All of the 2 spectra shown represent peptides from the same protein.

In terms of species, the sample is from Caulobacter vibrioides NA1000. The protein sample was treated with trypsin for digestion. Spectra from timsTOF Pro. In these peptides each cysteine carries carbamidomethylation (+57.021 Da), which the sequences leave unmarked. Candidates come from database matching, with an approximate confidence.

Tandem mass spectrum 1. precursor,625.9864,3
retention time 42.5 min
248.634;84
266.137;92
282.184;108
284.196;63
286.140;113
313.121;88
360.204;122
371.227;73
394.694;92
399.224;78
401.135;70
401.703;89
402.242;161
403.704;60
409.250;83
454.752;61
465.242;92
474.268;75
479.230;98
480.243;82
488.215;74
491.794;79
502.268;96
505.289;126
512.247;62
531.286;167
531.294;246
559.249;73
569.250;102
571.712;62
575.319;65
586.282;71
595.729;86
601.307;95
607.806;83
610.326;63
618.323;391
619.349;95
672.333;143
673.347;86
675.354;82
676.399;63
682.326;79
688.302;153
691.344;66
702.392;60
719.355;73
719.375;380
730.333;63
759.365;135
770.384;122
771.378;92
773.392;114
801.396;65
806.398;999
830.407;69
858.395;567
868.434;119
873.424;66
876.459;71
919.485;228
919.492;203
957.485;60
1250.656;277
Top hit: IAVDMAAEGVISTSEAVGR (99%)
Labelled peaks:
b3: 284.196
int AVD: 286.140
a4: 371.227
y8-H2O++: 394.694
b4: 399.224
y4: 402.242
y8++: 403.704
b5-H2O: 512.247
y5: 531.286
b6: 601.307
y6: 618.323
b7: 672.333
y7: 719.375
b8: 801.396
y8: 806.398
a9: 830.407
b9: 858.395
y18-NH3++: 873.424
y9: 919.485
b10: 957.485

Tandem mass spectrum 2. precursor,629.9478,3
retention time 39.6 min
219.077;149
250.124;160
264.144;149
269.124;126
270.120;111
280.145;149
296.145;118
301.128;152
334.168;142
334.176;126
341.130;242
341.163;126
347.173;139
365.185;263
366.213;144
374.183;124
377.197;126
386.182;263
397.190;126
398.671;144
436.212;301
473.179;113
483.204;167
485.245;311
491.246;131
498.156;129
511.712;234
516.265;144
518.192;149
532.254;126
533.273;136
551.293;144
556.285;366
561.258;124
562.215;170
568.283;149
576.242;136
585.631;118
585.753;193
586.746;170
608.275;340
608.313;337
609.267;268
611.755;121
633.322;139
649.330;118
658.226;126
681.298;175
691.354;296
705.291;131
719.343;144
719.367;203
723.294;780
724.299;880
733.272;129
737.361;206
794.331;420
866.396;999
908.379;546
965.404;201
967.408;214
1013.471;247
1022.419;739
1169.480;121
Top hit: AQWVYAFGGGGADGDASMK (98%)
Labelled peaks:
int VYA: 334.176
y3-H2O: 347.173
y3: 365.185
b3: 386.182
y11++: 483.204
b4: 485.245
y12++: 511.712
y13-H2O++: 576.242
y6: 608.275
y14-H2O++: 611.755
a6: 691.354
y7-H2O: 705.291
b6: 719.343
y7: 723.294
y8: 794.331
y10: 908.379
y11: 965.404
y12: 1022.419
y13: 1169.480

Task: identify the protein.
Pyruvate, phosphate dikinase (CCNA_01538, A0A0H3C7L8).

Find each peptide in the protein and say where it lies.
AQWVYAFGGGGADGDASMK (9-27), IAVDMAAEGVISTSEAVGR (371-389).

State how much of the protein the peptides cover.
Together they cover 38 out of 896 residues (4%).